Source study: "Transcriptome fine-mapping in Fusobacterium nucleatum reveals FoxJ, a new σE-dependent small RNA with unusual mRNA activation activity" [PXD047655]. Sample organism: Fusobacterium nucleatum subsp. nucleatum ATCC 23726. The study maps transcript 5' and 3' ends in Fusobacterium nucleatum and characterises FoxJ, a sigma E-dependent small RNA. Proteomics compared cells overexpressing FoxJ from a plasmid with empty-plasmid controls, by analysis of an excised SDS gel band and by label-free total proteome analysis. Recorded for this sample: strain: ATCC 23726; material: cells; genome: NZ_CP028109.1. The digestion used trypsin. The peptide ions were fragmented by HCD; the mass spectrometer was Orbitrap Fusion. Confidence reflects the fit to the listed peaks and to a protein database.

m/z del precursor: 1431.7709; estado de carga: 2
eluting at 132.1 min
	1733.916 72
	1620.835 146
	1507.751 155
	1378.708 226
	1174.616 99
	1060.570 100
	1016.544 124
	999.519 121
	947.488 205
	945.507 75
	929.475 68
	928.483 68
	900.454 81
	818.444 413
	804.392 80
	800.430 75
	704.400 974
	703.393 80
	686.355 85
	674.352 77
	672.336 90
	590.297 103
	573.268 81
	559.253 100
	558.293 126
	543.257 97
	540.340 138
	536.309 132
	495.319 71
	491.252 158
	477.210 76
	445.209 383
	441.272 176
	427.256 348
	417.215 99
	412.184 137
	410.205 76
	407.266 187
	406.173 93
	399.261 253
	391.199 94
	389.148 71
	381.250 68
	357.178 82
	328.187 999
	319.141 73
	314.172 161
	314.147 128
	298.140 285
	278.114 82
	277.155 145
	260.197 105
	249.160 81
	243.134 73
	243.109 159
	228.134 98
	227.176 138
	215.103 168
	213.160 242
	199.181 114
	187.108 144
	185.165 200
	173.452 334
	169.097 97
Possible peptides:
1) LVDVLYNQALLLEGFNIENPAEFIK (prob. 0.99)
PTMs: none; Elemental formula: C134H208N30O39; Calculated monoisotopic mass: 2861.5215 Da; Bond coverage: 18 of 24; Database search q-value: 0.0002; Protein's organism: Fusobacterium nucleatum; Order not fixed by the main ion series: L1-V2, Y6-Q8, G14-F15, P20-A21, I24-K25
Interpreted peaks: internal-PA (169.097), a2 (185.165), internal-VD-CO (187.108), internal-LL-CO (199.181), b2 (213.160), internal-VD (215.103), internal-LL (227.176), internal-NI (228.134), internal-NQ (243.109), internal-LE (243.134), internal-LY-CO (249.160), y2 (260.197), internal-LY (277.155), internal-YN (278.114), internal-PAE (298.140), internal-NQA (314.147), internal-VDV (314.172), internal-GFN (319.141), b3 (328.187), internal-NIE (357.178), internal-LYN (391.199), a4 (399.261), internal-YNQ (406.173), y3 (407.266), internal-ENPA (412.184), b4 (427.256), internal-PAEF (445.209), internal-YNQA (477.210), internal-DVLY (491.252), y4 (536.309), b5 (540.340), internal-PAEFI (558.293), y6 (704.400), y7 (818.444), b8-NH3 (928.483), y8-H2O (929.475), b8 (945.507), y8 (947.488), b9-NH3 (999.519), b9 (1016.544), y9 (1060.570), y10 (1174.616), y12 (1378.708), y13 (1507.751), y14 (1620.835), y15 (1733.916)